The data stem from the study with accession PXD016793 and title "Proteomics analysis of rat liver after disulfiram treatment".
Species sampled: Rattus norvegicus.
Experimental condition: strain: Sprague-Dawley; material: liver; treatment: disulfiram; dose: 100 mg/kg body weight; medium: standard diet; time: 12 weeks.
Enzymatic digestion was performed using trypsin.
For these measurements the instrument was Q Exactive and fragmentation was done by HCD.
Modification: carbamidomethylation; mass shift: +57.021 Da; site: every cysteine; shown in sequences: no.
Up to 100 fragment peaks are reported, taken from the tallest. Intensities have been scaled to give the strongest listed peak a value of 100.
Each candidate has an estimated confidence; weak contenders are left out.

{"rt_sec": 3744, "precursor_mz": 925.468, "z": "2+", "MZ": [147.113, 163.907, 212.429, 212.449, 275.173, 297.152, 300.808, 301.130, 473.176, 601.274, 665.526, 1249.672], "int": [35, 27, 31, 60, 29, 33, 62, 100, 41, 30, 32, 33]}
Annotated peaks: 147.113 y1 +K | 275.173 y2 +Q | 1249.672 y12 | 301.130 b2 +HY | 473.176 b4 +GD | 601.274 b5 +K
Likeliest peptide: HYGDKPVGM(+15.99)GGTFLVQK (high, 90%)
Modified residues: oxidation on M9
Elemental formula: C83H128N22O24S
Monoisotopic mass: 1848.9193 Da
Share of listed intensity explained: 52%
Bond coverage: 5 of 16
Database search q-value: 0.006
Precursor neutral mass: 1848.921 Da
Order not fixed by the main ion series: H1-Y2, G3-D4, P6-V15